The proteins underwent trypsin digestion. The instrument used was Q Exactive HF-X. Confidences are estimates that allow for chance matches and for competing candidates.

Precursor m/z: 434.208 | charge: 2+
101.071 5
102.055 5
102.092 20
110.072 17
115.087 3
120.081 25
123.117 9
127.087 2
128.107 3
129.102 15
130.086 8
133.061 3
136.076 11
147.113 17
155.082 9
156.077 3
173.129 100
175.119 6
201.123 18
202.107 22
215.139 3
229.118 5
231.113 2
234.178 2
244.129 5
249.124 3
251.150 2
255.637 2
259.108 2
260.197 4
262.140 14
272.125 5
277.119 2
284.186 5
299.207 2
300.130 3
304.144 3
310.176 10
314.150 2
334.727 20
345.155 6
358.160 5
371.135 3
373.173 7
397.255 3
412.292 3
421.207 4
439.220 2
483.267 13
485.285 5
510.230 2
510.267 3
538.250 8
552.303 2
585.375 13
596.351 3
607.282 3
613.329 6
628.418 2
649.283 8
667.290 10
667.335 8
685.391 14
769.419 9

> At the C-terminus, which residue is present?
Lysine, symbol K.

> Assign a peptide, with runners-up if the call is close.
SLEFEDK (confidence 0.95)

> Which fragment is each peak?
147.113 y1, 262.140 y2, 538.250 y4, 667.290 y5, 201.123 b2, 129.102 y1-H2O, 130.086 y1-NH3, 244.129 y2-H2O, 373.173 y3-H2O, 649.283 y5-H2O, 173.129 a2, 249.124 internal EF-CO, 259.108 internal EF-H2O, 277.119 internal EF, 102.055 immonium E, 120.081 immonium F

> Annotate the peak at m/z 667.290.
Identity of m/z 667.290: y5 - the last 5 residues (EFEDK), charge 1+.

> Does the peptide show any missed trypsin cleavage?
There are none.